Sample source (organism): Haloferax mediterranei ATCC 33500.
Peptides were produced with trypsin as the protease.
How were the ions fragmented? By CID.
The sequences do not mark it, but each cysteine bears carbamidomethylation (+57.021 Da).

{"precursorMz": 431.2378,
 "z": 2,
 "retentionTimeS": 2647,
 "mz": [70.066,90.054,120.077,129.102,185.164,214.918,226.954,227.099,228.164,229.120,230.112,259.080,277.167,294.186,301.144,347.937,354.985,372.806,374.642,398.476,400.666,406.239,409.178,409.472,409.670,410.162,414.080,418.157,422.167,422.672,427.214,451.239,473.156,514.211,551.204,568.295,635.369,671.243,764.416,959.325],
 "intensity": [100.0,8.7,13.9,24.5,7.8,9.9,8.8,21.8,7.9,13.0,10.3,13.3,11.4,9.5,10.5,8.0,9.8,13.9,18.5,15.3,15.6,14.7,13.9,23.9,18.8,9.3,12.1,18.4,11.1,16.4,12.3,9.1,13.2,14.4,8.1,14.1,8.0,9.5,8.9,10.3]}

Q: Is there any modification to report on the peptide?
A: No, none to report.

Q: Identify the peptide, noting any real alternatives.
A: PEEVLFK - very likely

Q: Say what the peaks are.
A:
- 70.066: immonium P
- 129.102: y1-H2O
- 227.099: b2
- 294.186: y2
- 568.295: b5
- 635.369: y5
- 764.416: y6

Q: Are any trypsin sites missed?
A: The peptide contains none.